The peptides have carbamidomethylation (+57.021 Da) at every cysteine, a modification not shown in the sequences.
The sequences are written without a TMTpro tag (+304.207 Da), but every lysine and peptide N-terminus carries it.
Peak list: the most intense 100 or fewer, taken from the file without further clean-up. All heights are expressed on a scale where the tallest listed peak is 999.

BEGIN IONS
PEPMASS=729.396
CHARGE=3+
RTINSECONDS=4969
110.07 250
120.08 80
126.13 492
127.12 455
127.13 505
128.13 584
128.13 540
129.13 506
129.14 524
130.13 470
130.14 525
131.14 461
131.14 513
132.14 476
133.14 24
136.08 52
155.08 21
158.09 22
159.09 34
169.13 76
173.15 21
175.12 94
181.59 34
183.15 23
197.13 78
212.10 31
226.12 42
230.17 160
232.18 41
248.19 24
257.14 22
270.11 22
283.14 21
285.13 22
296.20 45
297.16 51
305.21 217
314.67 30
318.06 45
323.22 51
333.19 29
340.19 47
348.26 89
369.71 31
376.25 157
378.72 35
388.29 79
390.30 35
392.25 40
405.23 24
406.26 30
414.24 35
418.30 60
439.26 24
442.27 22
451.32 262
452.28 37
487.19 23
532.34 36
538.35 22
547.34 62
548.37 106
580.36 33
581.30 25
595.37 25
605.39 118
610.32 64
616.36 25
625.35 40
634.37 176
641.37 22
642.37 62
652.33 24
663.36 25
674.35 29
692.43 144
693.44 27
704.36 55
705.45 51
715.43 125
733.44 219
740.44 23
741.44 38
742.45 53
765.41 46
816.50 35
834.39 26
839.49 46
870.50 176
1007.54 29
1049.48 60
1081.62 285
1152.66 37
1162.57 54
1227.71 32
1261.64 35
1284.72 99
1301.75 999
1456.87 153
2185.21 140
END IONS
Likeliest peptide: IESVHFSDQFSGPK (secure, 99%)
Mods: only the fixed ones
Chemical formula: C87[13C]14H154N20[15N]4O29
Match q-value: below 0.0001
Organism: Mus musculus
Peak annotations:
* 110.07 = immonium H
* 120.08 = immonium F
* 126.13 = reporter ion
* 127.12 = reporter ion
* 127.13 = reporter ion
* 128.13 = reporter ion
* 128.13 = reporter ion
* 129.13 = reporter ion
* 129.14 = reporter ion
* 130.13 = reporter ion
* 130.14 = reporter ion
* 131.14 = reporter ion
* 131.14 = reporter ion
* 132.14 = reporter ion
* 133.14 = reporter ion
* 305.21 = tag ion
* 390.30 = a1
* 418.30 = b1
* 451.32 = y1
* 487.19 = int HFSD
* 547.34 = b2
* 548.37 = y2
* 605.39 = y3
* 610.32 = b8++
* 616.36 = b3-H2O
* 634.37 = b3
* 674.35 = b9++
* 692.43 = y4
* 705.45 = a4
* 715.43 = b4-H2O
* 733.44 = b4
* 839.49 = y5
* 870.50 = b5

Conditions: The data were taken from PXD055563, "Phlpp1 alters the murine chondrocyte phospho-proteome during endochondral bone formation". Origin (species): Mus musculus. Digestion enzyme: trypsin. Acquired on Orbitrap Fusion Lumos.